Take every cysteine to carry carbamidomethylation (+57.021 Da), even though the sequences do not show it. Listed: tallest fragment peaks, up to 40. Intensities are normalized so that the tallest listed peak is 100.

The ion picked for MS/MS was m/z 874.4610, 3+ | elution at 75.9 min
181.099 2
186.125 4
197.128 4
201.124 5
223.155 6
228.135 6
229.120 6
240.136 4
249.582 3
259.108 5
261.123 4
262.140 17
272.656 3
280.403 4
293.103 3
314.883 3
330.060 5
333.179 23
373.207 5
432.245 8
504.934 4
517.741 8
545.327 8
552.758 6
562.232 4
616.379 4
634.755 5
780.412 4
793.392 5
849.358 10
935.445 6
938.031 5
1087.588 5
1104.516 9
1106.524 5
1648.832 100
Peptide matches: unknown
Observed mass: 2620.361 Da

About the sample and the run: Recorded for this sample: organism: Bacillus sp. Peptides were generated by digestion with trypsin.